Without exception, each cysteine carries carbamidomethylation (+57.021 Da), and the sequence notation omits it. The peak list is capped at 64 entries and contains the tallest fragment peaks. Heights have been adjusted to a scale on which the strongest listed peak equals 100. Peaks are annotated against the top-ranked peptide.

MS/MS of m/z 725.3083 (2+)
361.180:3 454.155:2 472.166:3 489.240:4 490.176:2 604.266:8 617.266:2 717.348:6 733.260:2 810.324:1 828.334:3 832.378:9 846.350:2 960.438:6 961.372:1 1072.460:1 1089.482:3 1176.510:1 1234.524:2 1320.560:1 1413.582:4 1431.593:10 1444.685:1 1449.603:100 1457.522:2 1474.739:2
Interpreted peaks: 361.180: y3, 472.166: b5-18, 489.240: y5, 490.176: b5, 604.266: y6, 617.266: y12^2, 717.348: y7, 733.260: b7, 828.334: b8-18, 832.378: y8, 846.350: b8, 960.438: y9, 961.372: b9, 1072.460: y10-17, 1089.482: y10, 1176.510: y11, 1320.560: y13, 1449.603: precursor
Interpretation: ESGSEQDLDGAGER
Reliability: confident, 99%
Formula: C55H88N18O28 | Calculated monoisotopic mass: 1448.6015 Da | Share of listed intensity explained: 87% | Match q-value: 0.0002 | From protein: Zinc finger CCCH domain-containing protein 18 (Zc3h18, Q0P678)

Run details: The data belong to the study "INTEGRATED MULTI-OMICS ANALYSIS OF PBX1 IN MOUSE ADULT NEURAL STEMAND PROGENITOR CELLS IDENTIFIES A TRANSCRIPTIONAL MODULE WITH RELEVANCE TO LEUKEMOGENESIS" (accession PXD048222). Origin (species): Mus musculus. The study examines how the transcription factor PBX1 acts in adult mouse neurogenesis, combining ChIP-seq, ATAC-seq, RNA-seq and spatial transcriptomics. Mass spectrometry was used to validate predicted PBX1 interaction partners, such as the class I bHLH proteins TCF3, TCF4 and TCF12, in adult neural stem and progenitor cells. The digest was prepared with trypsin. For these measurements the instrument was timsTOF Pro 2. Multiply charged fragments may be listed at their singly charged m/z, since the data were charge-deconvoluted.